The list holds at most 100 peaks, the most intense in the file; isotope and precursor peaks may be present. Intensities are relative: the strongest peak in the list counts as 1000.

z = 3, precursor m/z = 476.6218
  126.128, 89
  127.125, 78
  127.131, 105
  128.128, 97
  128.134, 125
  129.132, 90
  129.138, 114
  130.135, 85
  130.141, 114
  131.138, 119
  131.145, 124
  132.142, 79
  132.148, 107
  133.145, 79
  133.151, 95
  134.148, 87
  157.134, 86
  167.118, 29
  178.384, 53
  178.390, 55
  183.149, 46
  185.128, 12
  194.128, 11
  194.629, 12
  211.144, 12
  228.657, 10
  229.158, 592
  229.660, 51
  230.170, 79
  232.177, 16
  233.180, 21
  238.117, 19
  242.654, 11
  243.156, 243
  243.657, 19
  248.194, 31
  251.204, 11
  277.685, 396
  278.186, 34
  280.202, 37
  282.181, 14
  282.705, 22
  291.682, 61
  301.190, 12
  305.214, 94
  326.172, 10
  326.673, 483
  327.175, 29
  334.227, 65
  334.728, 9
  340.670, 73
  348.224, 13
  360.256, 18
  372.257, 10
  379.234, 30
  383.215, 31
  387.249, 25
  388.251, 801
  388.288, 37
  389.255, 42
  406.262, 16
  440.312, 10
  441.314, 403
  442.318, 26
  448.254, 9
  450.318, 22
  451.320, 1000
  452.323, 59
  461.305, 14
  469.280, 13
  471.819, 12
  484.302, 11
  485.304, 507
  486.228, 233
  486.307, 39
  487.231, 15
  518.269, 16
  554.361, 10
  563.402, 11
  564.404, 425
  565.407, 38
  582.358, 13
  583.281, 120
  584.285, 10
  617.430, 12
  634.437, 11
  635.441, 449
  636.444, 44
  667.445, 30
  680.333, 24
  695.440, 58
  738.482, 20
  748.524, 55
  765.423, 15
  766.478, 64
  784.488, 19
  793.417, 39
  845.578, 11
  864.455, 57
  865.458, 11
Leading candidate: [+304.2071]-T[+79.9663]PPLAIK[+304.2071]
Estimated probability: 0.99
Other contenders: none
Modifications: a TMTpro tag on the N-terminus, phosphorylation on T1 and a TMTpro tag on K7; Theoretical neutral mass: 1426.8446 Da; Error: -0.7 ppm; Matched intensity: 56%; Bond coverage: 6 of 6; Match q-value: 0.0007; Protein: Zinc finger CCCH domain-containing protein 13 (Zc3h13, E9Q784); Protein positions: 1109-1115
Interpreted peaks: 126.128 (reporter), 127.125 (reporter), 127.131 (reporter), 128.128 (reporter), 128.134 (reporter), 129.132 (reporter), 129.138 (reporter), 130.135 (reporter), 130.141 (reporter), 131.138 (reporter), 131.145 (reporter), 132.142 (reporter), 132.148 (reporter), 133.145 (reporter), 133.151 (reporter), 134.148 (reporter), 157.134 (int(LA-CO)), 183.149 (int(PL-CO)), 185.128 (int(LA)), 211.144 (int(PL)), 282.181 (int(PLA)), 282.705 (y2 2+), 305.214 (cleaved tag), 379.234 (int(PPLA)), 451.320 (y1), 452.323 (y1 M+1), 471.819 (y6 2+), 485.304 (b2-H3PO4), 486.228 (b1), 486.307 (b2-H3PO4 M+1), 487.231 (b1 M+1), 564.404 (y2), 565.407 (y2 M+1), 582.358 (b3-H3PO4), 583.281 (b2), 584.285 (b2 M+1), 617.430 (y3-H2O), 635.441 (y3), 636.444 (y3 M+1), 680.333 (b3), 695.440 (b4-H3PO4), 748.524 (y4), 765.423 (a4), 766.478 (b5-H3PO4), 793.417 (b4), 845.578 (y5), 864.455 (b5), 865.458 (b5 M+1)

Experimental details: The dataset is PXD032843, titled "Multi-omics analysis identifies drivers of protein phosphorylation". The sample under study is from Mus musculus. Sample conditions: strain: Collaborative Cross strains (mixed in multiplex); material: kidney; treatment: fasted 6 hours; extract: Fe-NTA phosphopeptide enrichment; multiplexed samples: male and female mice of 58 Collaborative Cross strains plus pooled reference. Proteolytic enzyme: trypsin. Fragmented by HCD.